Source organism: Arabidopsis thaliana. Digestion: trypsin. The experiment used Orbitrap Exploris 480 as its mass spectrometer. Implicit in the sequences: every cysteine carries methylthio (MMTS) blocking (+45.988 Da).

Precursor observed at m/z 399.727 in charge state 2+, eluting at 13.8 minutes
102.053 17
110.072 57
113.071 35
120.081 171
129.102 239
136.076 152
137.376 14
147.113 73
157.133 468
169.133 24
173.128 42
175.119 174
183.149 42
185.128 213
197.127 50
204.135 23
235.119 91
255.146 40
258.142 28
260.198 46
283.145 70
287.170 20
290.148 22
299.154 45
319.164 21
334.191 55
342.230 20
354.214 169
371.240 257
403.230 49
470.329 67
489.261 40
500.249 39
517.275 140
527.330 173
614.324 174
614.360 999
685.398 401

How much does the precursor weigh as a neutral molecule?
797.439 Da, found by subtracting 1.00728 from the m/z and multiplying the difference by 2.

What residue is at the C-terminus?
That is arginine (R).

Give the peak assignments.
y1+ +R 175.119, y2+ +D 290.148, y3+ +L 403.230, y4+ +N 517.275, y5+ +P 614.324, b2+ +IA 185.128, y4-NH3+ 500.249, y5-NH3++ 299.154, a2+ 157.133

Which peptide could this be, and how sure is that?
  IAPNLDR (98%)

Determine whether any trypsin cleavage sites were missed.
Missed sites: 0.

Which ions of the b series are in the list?
b2.

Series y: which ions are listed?
y1, y2, y3, y4 and y5.

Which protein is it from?
Eukaryotic translation initiation factor 3 subunit E (TIF3E1, Q9C5Z3), residues 14 to 20.